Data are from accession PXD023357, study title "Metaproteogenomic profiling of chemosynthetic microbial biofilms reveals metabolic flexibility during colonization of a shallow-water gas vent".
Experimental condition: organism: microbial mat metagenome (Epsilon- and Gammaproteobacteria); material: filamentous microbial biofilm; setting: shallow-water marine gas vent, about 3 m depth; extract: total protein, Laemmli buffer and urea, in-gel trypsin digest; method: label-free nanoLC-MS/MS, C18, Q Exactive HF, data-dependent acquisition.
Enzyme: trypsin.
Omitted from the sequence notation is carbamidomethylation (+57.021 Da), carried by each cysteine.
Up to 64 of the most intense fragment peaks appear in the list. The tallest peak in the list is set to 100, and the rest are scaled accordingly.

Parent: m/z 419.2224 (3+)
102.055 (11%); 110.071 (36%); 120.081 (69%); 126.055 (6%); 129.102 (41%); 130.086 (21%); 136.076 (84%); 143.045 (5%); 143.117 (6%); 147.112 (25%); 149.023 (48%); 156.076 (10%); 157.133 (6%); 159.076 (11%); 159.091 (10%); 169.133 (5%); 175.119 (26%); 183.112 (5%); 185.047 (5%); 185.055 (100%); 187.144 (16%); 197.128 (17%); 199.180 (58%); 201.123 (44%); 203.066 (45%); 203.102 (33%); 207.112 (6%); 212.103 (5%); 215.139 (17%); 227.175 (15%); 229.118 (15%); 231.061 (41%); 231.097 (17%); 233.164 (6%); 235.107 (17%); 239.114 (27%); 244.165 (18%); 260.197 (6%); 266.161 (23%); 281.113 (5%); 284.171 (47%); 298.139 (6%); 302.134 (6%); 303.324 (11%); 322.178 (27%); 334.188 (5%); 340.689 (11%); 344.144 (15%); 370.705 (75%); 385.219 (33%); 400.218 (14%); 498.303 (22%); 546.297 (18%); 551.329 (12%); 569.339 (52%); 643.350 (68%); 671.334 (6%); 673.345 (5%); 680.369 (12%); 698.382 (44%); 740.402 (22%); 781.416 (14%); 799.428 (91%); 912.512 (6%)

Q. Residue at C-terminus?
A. K (lysine).

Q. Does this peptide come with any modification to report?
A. No, there is none to report.

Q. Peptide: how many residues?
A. The peptide is 11 residues long.

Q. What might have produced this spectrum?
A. DDLITEALTHK
Confidence: 99%

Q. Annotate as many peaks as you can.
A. 147.112 (y1) | 284.171 (y2) | 385.219 (y3) | 498.303 (y4) | 569.339 (y5) | 698.382 (y6) | 799.428 (y7) | 400.218 (y7²⁺) | 912.512 (y8) | 231.061 (b2) | 344.144 (b3) | 129.102 (y1-H2O) | 130.086 (y1-NH3) | 266.161 (y2-H2O) | 551.329 (y5-H2O) | 680.369 (y6-H2O) | 340.689 (y6-H2O²⁺) | 781.416 (y7-H2O) | 203.066 (a2) | 302.134 (int TEA) | 102.055 (imm(E)) | 110.071 (imm(H))

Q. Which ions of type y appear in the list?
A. y1, y2, y3, y4, y5, y6, y7 and y8.